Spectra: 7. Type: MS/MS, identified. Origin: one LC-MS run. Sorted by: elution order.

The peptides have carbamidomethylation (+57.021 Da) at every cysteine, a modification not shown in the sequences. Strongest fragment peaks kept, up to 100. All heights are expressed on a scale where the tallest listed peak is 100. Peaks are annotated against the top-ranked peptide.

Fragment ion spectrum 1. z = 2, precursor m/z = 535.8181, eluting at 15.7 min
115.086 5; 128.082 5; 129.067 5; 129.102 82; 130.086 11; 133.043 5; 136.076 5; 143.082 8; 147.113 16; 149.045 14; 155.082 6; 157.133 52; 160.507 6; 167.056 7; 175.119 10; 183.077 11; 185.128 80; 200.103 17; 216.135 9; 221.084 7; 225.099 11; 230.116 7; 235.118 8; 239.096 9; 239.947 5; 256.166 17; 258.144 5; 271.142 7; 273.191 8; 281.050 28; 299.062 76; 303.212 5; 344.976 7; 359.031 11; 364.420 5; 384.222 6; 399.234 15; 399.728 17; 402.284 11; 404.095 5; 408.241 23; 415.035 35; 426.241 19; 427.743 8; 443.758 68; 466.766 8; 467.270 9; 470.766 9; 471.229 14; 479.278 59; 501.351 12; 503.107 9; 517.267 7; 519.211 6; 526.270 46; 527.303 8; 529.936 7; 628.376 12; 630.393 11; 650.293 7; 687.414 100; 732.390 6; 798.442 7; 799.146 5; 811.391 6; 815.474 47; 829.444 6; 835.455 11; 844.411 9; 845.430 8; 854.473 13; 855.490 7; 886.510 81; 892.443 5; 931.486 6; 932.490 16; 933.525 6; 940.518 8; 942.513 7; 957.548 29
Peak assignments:
| m/z | ion |
|---|---|
| 687.41 | y6 |
| 129.10 | y1-H2O |
| 886.51 | y8 |
| 185.13 | b2 |
| 443.76 | y8 2+ |
| 479.28 | y9 2+ |
| 157.13 | a2 |
| 815.47 | y7 |
| 957.55 | y9 |
| 408.24 | y7 2+ |
| 399.73 | y7-NH3 2+ |
| 200.10 | int. AQ |
| 256.17 | b3 |
| 147.11 | y1 |
| 399.23 | y7-H2O 2+ |
| 501.35 | y4 |
| 402.28 | y3 |
| 130.09 | y1-NH3 |
| 630.39 | y5 |
| 470.77 | y9-NH3 2+ |
| 940.52 | y9-NH3 |
| 143.08 | int. AA |
| 527.30 | p-NH3 2+ |
| 798.44 | y7-NH3 |
| 271.14 | int. AAQ |
| 384.22 | b4 |
| 303.21 | y2 |
| 115.09 | int. AA-CO |
Peptide matches:
  IAAQGEVVRK | 99%
Chemical formula: C46H83N15O14

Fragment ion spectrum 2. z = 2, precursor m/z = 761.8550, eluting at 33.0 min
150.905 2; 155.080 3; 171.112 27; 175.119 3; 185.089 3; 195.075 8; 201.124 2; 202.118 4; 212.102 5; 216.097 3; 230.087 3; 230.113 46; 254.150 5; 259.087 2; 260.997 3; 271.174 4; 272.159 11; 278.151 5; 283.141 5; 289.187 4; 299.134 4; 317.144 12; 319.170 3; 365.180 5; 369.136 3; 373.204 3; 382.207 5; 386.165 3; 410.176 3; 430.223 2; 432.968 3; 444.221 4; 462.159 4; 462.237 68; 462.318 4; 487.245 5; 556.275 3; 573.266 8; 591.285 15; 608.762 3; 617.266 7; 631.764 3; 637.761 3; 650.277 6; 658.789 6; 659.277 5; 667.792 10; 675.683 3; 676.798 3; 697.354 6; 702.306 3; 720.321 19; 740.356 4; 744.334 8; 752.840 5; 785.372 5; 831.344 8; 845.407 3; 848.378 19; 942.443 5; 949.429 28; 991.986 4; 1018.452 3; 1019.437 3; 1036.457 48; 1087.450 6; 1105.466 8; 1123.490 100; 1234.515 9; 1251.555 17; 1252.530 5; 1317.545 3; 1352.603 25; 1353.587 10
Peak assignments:
| m/z | ion |
|---|---|
| 1123.49 | y10 |
| 462.24 | y4 |
| 1036.46 | y9 |
| 230.11 | int. TQ |
| 949.43 | y8 |
| 171.11 | b2 |
| 1352.60 | y12 |
| 720.32 | y6 |
| 848.38 | y7 |
| 1251.56 | y11 |
| 591.29 | y5 |
| 317.14 | int. TQS |
| 272.16 | b3 |
| 667.79 | y12-H2O 2+ |
| 1234.52 | y11-NH3 |
| 831.34 | y7-NH3 |
| 1105.47 | y10-H2O |
| 573.27 | y5-H2O |
| 617.27 | y11-H2O 2+ |
| 278.15 | y2 |
| 487.25 | b5 |
| 785.37 | b8-H2O |
| 212.10 | int. TQ-H2O |
| 382.21 | b4-H2O |
| 254.15 | b3-H2O |
| 752.84 | p-H2O 2+ |
| 365.18 | y3 |
| 299.13 | int. TQS-H2O |
| 202.12 | int. TQ-CO |
| 444.22 | y4-H2O |
| 702.31 | y6-H2O |
| 1018.45 | y9-H2O |
| 676.80 | y12 2+ |
| 216.10 | int. QS |
| 1019.44 | y9-NH3 |
| 556.28 | b6-H2O |
| 201.12 | int. VT |
Peptide matches:
  AVTQSSTQEEPSMK | 99%
Chemical formula: C61H103N17O26S
From protein: Pre-mRNA-splicing factor CWC22 homolog (Cwc22, A0A8C2MGD7)

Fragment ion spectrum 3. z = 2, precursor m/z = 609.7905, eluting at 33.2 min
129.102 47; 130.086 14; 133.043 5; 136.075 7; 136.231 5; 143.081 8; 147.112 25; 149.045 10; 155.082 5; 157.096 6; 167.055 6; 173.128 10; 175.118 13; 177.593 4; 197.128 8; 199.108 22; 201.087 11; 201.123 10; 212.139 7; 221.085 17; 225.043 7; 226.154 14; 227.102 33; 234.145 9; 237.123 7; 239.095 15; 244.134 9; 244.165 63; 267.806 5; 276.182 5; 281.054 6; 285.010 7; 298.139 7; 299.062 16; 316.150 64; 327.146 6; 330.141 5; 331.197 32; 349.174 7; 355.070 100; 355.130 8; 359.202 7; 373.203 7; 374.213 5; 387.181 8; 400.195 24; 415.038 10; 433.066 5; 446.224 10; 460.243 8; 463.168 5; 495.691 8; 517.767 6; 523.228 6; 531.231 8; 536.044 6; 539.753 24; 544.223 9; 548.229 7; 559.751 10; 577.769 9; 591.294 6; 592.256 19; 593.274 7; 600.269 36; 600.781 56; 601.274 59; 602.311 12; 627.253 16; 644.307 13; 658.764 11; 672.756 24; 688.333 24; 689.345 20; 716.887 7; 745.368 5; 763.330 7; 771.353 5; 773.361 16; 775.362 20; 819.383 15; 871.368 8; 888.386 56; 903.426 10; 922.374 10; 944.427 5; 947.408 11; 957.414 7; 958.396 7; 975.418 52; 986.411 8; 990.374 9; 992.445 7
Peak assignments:
| m/z | ion |
|---|---|
| 244.17 | y2 |
| 601.27 | p-NH3 2+ |
| 600.78 | p-H2O 2+ |
| 888.39 | b8 |
| 975.42 | b9 |
| 129.10 | y1-H2O |
| 331.20 | y3 |
| 147.11 | y1 |
| 400.20 | b4 |
| 773.36 | b7 |
| 819.38 | y7 |
| 130.09 | y1-NH3 |
| 226.15 | y2-H2O |
| 644.31 | b6 |
| 446.22 | y4 |
| 387.18 | b7 2+ |
| 531.23 | b5 |
| 871.37 | b8-NH3 |
| 957.41 | b9-H2O |
| 958.40 | b9-NH3 |
| 523.23 | y10-NH3 2+ |
| 745.37 | a7 |
Peptide matches:
  RAGDMLEDSPK | 99%
Chemical formula: C49H83N15O19S

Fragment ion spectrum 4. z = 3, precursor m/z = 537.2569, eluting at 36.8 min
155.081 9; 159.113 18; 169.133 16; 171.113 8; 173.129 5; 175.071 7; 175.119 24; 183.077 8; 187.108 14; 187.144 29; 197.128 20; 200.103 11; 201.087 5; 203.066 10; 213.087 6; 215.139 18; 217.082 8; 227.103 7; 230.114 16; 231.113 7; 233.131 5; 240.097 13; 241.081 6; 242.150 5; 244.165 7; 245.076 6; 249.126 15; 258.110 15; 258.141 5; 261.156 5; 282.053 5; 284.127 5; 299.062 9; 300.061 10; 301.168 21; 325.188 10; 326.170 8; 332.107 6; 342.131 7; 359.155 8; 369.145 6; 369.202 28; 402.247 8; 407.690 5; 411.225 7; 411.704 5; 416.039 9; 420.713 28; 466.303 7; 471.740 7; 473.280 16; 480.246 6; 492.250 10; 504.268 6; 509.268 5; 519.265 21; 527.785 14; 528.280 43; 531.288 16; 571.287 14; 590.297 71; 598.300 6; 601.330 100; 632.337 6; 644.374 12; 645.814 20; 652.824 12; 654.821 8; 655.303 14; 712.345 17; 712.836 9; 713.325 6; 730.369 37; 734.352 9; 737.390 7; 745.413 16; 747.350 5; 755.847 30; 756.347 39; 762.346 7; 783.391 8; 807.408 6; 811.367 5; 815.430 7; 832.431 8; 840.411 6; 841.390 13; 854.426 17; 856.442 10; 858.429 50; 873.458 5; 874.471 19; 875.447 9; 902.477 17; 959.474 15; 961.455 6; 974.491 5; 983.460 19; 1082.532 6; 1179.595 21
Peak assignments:
| m/z | ion |
|---|---|
| 590.30 | y10 2+ |
| 756.35 | b7 |
| 755.85 | y13 2+ |
| 1179.60 | y10 |
| 645.81 | y11-H2O 2+ |
| 983.46 | y8 |
| 159.11 | a2 |
| 712.35 | y12 2+ |
| 854.43 | y7 |
| 655.30 | y5 |
| 187.11 | b2 |
| 654.82 | y11 2+ |
| 326.17 | int. EPV |
| 783.39 | y6 |
| 411.23 | y3 |
| 342.13 | int. DEP |
| 332.11 | int. SDE |
| 1082.53 | y9 |
| 747.35 | y13-NH3 2+ |
| 284.13 | b3-H2O |
Peptide matches:
  VSDEPVEAKEDYTK | 99%
Chemical formula: C69H108N16O28
From protein: Ribonuclease H2 subunit B (Rnaseh2b, A0A061IKH0)

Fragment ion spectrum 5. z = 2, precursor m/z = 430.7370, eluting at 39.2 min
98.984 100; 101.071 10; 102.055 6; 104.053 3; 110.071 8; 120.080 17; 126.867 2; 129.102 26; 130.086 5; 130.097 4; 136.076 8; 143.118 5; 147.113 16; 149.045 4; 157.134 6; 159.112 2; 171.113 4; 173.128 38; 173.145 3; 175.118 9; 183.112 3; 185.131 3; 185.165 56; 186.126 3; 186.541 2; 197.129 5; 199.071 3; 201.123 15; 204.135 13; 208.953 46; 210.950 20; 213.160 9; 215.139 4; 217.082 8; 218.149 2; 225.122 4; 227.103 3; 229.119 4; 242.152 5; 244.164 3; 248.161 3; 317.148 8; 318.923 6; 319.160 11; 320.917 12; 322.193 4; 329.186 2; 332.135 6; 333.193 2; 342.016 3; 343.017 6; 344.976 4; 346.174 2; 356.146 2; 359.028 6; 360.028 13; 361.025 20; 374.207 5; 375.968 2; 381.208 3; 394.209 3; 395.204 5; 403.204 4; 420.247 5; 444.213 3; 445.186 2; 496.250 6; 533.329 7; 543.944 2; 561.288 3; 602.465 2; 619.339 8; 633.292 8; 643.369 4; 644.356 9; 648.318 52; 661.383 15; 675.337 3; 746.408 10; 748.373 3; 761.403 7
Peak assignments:
| m/z | ion |
|---|---|
| 129.10 | y1-H2O |
| 120.08 | immonium F |
| 147.11 | y1 |
| 201.12 | y2-NH3 |
| 136.08 | immonium Y |
| 496.25 | b4 |
| 130.09 | y1-NH3 |
| 675.34 | y5 |
| 186.13 | b2 |
| 218.15 | y2 |
| 333.19 | b3 |
Peptide matches:
  KGFYFAK | 90%
Chemical formula: C44H61N9O9

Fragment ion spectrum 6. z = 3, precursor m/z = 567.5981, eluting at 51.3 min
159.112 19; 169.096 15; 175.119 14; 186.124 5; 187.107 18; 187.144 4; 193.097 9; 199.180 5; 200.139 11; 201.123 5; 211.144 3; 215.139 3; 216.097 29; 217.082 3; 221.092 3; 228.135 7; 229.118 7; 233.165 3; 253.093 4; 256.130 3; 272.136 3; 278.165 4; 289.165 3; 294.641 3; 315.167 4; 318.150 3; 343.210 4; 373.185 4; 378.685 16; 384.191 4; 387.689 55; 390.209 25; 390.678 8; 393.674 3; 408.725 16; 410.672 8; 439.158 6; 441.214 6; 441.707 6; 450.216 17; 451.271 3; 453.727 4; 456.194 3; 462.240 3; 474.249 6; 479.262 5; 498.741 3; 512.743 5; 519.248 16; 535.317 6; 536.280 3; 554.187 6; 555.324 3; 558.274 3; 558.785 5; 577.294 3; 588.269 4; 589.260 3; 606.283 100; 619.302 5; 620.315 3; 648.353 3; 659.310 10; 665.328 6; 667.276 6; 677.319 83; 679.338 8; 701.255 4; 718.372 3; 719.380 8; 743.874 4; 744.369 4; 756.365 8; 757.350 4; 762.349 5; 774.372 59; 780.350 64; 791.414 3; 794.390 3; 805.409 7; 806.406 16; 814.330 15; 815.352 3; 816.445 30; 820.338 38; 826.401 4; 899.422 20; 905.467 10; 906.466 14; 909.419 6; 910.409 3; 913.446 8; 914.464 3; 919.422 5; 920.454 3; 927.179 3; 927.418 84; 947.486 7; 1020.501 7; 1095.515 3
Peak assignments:
| m/z | ion |
|---|---|
| 606.28 | y5 |
| 927.42 | b8 |
| 677.32 | y6 |
| 780.35 | b7 |
| 774.37 | y7 |
| 387.69 | y7 2+ |
| 216.10 | int. TN |
| 390.21 | y3 |
| 899.42 | a8 |
| 519.25 | y4 |
| 378.69 | y7-H2O 2+ |
| 169.10 | int. PA |
| 175.12 | y1 |
| 659.31 | y6-H2O |
| 756.37 | y7-H2O |
| 390.68 | b7 2+ |
| 229.12 | int. LD |
| 439.16 | int. DHGE |
| 665.33 | b6 |
| 512.74 | b9 2+ |
| 479.26 | b4 |
| 199.18 | a2 |
| 201.12 | int. LD-CO |
| 757.35 | y7-NH3 |
| 373.19 | y3-NH3 |
| 588.27 | y5-H2O |
| 253.09 | int. DH |
| 217.08 | int. SE |
| 1095.52 | b10 |
| 589.26 | y5-NH3 |
| 256.13 | int. PAS |
| 272.14 | y2-NH3 |
| 536.28 | b5 |
| 294.64 | y5-H2O 2+ |
| 289.17 | y2 |
Peptide matches:
  ILDHGEDFPASETNR | 99%
Chemical formula: C72H109N21O27
From protein: Endoplasmic reticulum resident protein 29 (Erp29, G3H284)

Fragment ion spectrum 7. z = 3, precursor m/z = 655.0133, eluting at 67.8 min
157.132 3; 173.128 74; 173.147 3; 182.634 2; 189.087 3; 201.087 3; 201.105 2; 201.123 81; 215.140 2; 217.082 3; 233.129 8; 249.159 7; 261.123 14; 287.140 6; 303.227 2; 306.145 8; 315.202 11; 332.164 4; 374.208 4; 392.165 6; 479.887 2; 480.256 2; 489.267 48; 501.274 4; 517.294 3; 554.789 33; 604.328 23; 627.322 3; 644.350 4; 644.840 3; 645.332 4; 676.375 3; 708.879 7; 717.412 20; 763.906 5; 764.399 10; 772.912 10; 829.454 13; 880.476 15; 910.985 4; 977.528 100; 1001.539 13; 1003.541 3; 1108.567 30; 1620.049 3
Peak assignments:
| m/z | ion |
|---|---|
| 1001.54 | y8 |
| 829.45 | y14 2+ |
| 764.40 | y13-NH3 2+ |
| 772.91 | y13 2+ |
| 306.15 | b3 |
| 708.88 | y12 2+ |
| 763.91 | y13-H2O 2+ |
| 501.27 | y8 2+ |
| 910.99 | y15 2+ |
| 644.35 | y11 2+ |
| 676.38 | y5 |
Peptide matches:
  AAYLQETGKPLDEMLRK | 90%
Chemical formula: C86H143N23O27S
Probably mixed in: TVMPYISTTPAK, 2+, precursor 654.85. Ions: b2 201.12, y3 315.20, b3 332.16, y5 517.29, y6 604.33, y7 717.41, y8 880.48, y9 977.53, y10 1108.57

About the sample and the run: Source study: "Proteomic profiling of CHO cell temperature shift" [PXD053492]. The material is from Cricetulus griseus. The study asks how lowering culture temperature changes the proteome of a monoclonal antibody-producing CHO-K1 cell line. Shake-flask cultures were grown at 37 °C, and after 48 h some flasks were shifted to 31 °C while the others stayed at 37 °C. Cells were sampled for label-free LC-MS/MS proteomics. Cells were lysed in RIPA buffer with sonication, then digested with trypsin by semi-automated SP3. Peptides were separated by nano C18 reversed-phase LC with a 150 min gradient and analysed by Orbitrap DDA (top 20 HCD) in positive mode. The sample: strain: CHO-K1 (monoclonal antibody producing); material: cells; medium: SFM-II; treatment: 37 °C (no shift). The digest was prepared with trypsin. Instrument: Orbitrap Eclipse (fragmentation by HCD).